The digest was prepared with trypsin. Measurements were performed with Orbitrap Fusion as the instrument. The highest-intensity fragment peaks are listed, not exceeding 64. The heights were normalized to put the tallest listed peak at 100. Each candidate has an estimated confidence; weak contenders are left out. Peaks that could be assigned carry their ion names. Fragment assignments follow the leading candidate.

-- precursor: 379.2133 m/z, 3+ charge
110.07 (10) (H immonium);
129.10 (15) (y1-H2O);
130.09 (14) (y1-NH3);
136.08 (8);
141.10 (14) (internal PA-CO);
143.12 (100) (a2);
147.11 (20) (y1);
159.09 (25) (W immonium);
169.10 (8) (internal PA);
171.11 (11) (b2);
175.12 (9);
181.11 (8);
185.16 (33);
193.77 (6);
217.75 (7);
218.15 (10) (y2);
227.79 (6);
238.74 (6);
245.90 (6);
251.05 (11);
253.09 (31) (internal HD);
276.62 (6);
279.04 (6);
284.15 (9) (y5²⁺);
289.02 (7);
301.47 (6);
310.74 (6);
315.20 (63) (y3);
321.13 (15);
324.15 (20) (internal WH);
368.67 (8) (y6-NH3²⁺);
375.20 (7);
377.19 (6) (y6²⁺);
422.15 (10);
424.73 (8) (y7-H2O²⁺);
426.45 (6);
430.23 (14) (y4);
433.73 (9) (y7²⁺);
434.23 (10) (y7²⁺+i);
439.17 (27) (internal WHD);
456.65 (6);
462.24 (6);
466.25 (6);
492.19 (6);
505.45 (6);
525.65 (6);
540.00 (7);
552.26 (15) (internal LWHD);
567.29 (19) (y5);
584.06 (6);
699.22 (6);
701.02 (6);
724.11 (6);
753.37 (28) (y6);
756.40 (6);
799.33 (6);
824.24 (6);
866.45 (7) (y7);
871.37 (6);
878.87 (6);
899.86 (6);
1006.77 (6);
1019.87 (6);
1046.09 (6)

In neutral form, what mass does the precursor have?
1134.618 Da = 3 × (m/z − 1.00728).

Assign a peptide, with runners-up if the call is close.
- GLVLWHDPAK - confident

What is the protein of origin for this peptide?
Transcription regulator Pbf-2 (EZY18, A2PZC9), residues 166 to 175 (other genes whose proteins hold it: 1).

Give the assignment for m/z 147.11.
The peak at m/z 147.11 comes from y1, that is, the last residue (K), charge 1+.

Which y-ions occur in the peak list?
y1, y2, y3, y4, y5, y6 and y7.